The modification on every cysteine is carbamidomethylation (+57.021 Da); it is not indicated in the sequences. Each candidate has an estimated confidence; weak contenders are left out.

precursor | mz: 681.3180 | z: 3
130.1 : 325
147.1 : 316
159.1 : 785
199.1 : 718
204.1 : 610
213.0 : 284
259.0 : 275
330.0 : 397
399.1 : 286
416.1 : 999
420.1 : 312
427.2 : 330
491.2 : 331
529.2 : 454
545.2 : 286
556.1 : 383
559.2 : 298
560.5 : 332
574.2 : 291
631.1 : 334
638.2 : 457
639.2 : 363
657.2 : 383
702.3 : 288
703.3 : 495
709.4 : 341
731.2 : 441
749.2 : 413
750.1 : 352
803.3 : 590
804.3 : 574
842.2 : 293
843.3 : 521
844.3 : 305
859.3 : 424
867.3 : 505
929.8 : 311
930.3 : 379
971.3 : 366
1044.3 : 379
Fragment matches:
199.1	b2
204.1	y2
843.3	b8-H2O
867.3	y8
703.3	b13++
638.2	y6
657.2	b6
971.3	y18++
491.2	y5
147.1	y1
420.1	y4
844.3	b8-H2O isotope
Leading candidate: TPTLDEFGSNLTQM[+15.9949]ASEGK - secure
Monoisotopic mass: 2040.9310 Da | Precursor mass error: +0.6 ppm | Bond coverage: 9 of 18 | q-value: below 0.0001 | Neutral mass: 2040.932 Da

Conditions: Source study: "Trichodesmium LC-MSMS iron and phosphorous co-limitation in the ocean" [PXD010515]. Sample source (organism): Trichodesmium erythraeum IMS101. Conditions of this sample: strain: IMS101. enzyme=trypsin. Instrument for these spectra: Orbitrap Fusion. Fragment m/z values are accurate only to about 0.5.